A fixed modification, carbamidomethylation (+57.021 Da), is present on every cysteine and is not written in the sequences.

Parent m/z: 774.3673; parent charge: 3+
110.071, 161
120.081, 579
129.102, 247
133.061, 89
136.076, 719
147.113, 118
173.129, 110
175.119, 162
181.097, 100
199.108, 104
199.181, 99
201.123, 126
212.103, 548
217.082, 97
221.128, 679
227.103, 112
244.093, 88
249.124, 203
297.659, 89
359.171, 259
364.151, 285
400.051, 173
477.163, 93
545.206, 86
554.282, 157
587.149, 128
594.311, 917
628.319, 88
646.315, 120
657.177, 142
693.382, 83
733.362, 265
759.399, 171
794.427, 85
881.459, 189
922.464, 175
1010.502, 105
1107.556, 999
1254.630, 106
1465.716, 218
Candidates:
  TFDYSEIPNFPESTVPGHAGR (confidence 0.99)
PTMs: none
Monoisotopic mass: 2320.0760 Da
Intensity explained: 79%
Neutral mass: 2320.080 Da
Cleavage: one end was not made by the enzyme
Residues the ladder does not order: T1-F2, Y4-I7, P8-N9, P16-G20
Labelled peaks:
110.071: imm. H
120.081: imm. F
136.076: imm. Y
173.129: internal-TV-CO
175.119: y1
199.108: internal-PE-CO
201.123: internal-TV
212.103: internal-PN
217.082: internal-SE
221.128: a2
227.103: internal-PE
249.124: b2
297.659: y6(2+)
359.171: internal-PNF
364.151: b3
554.282: y11(2+)
594.311: y6
693.382: y7
733.362: y14(2+)
794.427: y8
881.459: y9
1010.502: y10
1107.556: y11
1254.630: y12
1465.716: y14

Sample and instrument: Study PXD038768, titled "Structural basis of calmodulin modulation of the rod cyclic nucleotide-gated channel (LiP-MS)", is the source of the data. In terms of species, the sample is from Bos taurus. Sample details: material: rod outer segment membranes. Protein digestion was performed with trypsin. Instrument: Orbitrap Exploris 480, HCD.